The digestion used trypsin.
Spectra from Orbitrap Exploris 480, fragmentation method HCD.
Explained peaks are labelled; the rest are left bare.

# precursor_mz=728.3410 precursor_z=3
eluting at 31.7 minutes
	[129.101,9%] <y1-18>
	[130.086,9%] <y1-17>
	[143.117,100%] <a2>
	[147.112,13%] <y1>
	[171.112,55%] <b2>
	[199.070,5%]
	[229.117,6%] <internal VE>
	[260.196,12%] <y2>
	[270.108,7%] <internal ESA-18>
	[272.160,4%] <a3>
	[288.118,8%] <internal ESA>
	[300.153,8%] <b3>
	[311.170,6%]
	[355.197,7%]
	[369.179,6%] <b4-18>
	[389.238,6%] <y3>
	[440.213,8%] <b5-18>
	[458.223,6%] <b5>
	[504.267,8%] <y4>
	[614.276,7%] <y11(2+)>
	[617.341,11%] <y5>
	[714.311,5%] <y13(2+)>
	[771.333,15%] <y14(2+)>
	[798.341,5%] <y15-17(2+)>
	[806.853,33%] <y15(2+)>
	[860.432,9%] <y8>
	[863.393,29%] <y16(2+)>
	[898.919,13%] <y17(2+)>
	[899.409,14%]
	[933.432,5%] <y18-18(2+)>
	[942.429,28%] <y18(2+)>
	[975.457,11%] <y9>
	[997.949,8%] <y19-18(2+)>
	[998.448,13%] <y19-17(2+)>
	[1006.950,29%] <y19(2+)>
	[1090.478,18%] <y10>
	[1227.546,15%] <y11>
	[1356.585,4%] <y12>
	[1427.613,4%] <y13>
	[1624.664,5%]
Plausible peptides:
#1 AVESAIANAEHN(+0.98)DGADIDELK (confident, 99%)
Elemental formula: C90H143N25O38; Calculated mass: 2182.0026 Da; Explained intensity: 93%; Bonds covered: 17 of 20; Measured neutral mass: 2182.001 Da